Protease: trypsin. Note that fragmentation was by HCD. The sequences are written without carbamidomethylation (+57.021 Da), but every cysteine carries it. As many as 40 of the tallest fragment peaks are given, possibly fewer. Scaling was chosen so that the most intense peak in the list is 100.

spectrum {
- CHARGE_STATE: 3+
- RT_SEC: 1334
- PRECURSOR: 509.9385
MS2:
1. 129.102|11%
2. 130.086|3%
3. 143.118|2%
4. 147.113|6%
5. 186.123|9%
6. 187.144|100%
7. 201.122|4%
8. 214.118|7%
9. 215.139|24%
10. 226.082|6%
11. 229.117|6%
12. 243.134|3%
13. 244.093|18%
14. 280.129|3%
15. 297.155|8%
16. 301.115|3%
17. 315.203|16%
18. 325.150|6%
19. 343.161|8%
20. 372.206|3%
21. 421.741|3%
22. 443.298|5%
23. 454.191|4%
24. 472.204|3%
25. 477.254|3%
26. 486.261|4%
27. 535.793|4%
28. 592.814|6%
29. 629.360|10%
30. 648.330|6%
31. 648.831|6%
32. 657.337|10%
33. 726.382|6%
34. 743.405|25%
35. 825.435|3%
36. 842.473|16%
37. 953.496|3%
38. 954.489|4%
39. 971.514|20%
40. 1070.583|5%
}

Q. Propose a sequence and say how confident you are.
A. TLENVEVNGEKPAK 0.99

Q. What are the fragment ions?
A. y1-H2O = 129.102, y1-NH3 = 130.086, y1 = 147.113, int(NV-CO) = 186.123, a2 = 187.144, y2-NH3 = 201.122, int(NV) = 214.118, b2 = 215.139, int(EN-H2O) = 226.082, int(VE) = 229.117, int(LE) = 243.134, int(EN) = 244.093, int(NGE) = 301.115, y3 = 315.203, int(ENV-H2O) = 325.150, int(ENV) = 343.161, y7++ = 372.206, y8++ = 421.741, y4 = 443.298, int(ENVE) = 472.204, y9-H2O++ = 477.254, y9++ = 486.261, y10++ = 535.793, y11++ = 592.814, y6 = 629.360, y12-H2O++ = 648.330, y12-NH3++ = 648.831, y12++ = 657.337, y7-NH3 = 726.382, y7 = 743.405, y8 = 842.473, y9-H2O = 953.496, y9-NH3 = 954.489, y9 = 971.514, y10 = 1070.583

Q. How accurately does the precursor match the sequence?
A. Theoretical m/z 509.9386; mass error -0.2 ppm.

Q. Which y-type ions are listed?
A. y1, y3, y4, y6, y7, y8, y9, y10, y11 and y12.

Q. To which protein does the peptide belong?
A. Peptidyl-prolyl cis-trans isomerase D (Ppid, Q9CR16, Mus musculus), residues 161 to 174.

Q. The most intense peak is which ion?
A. m/z 187.144 is assigned as a2, that is, the first 2 residues (TL), charge 1+, minus CO.